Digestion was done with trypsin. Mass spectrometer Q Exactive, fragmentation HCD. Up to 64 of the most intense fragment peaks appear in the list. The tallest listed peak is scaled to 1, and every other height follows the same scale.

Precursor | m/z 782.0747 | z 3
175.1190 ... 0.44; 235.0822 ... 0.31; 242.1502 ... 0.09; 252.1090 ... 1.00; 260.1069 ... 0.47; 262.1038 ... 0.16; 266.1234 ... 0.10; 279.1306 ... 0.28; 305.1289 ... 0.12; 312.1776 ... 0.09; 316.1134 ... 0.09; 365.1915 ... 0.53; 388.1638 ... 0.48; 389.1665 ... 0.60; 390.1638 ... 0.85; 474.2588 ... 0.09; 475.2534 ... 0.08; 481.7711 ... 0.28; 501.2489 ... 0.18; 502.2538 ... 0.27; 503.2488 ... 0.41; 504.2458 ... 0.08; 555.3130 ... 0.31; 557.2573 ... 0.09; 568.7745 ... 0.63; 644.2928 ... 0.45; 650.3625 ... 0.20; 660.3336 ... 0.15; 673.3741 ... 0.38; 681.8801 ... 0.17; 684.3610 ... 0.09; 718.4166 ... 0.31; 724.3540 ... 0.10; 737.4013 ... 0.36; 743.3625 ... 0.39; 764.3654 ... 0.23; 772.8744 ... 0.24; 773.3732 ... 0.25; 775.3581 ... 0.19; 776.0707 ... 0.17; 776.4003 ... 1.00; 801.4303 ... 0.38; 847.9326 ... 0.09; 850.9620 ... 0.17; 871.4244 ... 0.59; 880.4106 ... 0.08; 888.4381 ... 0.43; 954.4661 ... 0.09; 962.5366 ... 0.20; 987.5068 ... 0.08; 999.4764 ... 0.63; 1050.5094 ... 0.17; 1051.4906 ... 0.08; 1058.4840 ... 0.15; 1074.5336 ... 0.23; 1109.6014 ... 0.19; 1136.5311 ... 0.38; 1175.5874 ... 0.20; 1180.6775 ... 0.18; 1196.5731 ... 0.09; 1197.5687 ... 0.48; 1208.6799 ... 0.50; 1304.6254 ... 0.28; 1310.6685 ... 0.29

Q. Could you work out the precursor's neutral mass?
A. 2343.202 Da, calculated as (m/z − 1.00728) × 3.

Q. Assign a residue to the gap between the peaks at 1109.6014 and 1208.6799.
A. The step is 99.0785; valine (V) has residue mass 99.0684 and matches it.

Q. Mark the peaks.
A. [(175.1190, "y1 +R"), (312.1776, "y2 +H"), (557.2573, "y4 +MN"), (279.1306, "y4²⁺"), (644.2928, "y5 +S"), (743.3625, "y6 +V"), (871.4244, "y7 +Q"), (999.4764, "y8 +Q"), (1136.5311, "y9 +H"), (568.7745, "y9²⁺"), (847.9326, "y14²⁺"), (650.3625, "b6"), (962.5366, "b9 +VVN"), (481.7711, "b9²⁺"), (1109.6014, "b10 +F"), (555.3130, "b10²⁺"), (1208.6799, "b11 +V"), (673.3741, "b12²⁺ +H"), (737.4013, "b13²⁺ +Q"), (801.4303, "b14²⁺ +Q"), (850.9620, "b15²⁺ +V"), (1180.6775, "a11"), (776.0707, "p-H2O³⁺"), (776.4003, "p-NH3³⁺"), (252.1090, "internal NH"), (266.1234, "internal HQ"), (365.1915, "internal VHQ")]

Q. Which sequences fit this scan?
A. APIRPDVVNFVHQQVSMNHR (confident)

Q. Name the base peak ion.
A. For m/z 776.4003, the assignment is p-NH3³⁺: the whole peptide after loss of ammonia.

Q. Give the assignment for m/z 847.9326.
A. Peak at m/z 847.9326, assigned y14²⁺: the last 14 residues (VVNFVHQQVSMNHR), charge 2+.

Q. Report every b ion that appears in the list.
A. b6, b9, b10, b11, b12, b13, b14 and b15.